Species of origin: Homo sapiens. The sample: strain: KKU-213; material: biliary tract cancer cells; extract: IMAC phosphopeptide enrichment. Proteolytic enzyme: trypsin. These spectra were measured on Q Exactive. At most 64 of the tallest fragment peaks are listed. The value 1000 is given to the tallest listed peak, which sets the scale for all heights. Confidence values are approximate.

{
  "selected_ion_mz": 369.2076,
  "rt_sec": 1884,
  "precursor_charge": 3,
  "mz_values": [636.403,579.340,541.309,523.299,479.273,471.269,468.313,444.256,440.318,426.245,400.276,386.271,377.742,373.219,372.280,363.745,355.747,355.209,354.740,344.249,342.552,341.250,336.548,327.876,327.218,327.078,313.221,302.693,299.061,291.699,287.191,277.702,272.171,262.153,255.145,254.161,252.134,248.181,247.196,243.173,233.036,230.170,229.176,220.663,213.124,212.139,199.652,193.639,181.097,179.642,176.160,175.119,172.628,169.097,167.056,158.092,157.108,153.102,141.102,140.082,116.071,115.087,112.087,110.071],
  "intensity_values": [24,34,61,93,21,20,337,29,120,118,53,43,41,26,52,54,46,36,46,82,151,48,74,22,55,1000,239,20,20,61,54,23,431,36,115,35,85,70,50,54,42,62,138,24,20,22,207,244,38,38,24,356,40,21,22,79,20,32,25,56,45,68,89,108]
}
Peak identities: 175.119 -> y(1); 272.171 -> y(2); 386.271 -> b(1); 193.639 -> b(1)++; 243.173 -> b(2)++; 291.699 -> b(3)++; 327.218 -> b(4)++; 157.108 -> y(1)-H2O; 158.092 -> y(1)-NH3; 254.161 -> y(2)-H2O; 255.145 -> y(2)-NH3; 355.209 -> y(3)-H3PO4; 426.245 -> y(4)-H3PO4; 523.299 -> y(5)-H3PO4; 262.153 -> y(5)-H3PO4++; 468.313 -> b(2)-NH3; 636.403 -> b(4)-NH3; 336.548 -> prec-H3PO4+++; 112.087 -> imm(R-NH3); 230.170 -> cleaved tag
Rank 1: (tmt)-RVPAT(ph)PR
ID confidence: 0.99
Other contenders: none
PTMs: a TMT 6/10/11-plex tag on the N-terminus and phosphorylation on T5
Bond coverage: 6 of 6
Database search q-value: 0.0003